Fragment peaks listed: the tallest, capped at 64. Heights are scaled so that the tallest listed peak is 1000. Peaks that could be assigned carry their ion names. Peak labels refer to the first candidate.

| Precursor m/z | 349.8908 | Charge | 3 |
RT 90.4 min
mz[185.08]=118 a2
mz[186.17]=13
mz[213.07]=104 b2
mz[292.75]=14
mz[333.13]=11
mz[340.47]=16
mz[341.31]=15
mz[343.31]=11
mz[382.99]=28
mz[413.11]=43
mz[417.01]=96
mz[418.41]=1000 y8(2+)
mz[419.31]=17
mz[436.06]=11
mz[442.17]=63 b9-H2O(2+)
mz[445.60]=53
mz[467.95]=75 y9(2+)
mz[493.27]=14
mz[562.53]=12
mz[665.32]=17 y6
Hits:
#1 LVAVGYGIKK (highly likely, 90%)
PTMs: none
Calculated monoisotopic mass: 1046.6488 Da
Precursor error: +1.7 ppm
Stretches of unproven order: A3-V4, G5-K10

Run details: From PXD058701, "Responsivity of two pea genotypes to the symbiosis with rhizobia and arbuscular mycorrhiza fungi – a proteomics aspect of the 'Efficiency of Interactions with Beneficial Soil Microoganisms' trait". Sample origin: Lathyrus oleraceus. Conditions of this sample: strain: k-3358 (low responsive); material: root; treatment: Rhizobium leguminosarum bv. viciae RCAM 1026 + arbuscular mycorrhizal fungi; time: 4 weeks growth; medium: non-sterile soil. The protein sample was treated with trypsin for digestion. Acquired on LTQ Orbitrap with CID. The fragment scans are low resolution (about ±0.5 m/z).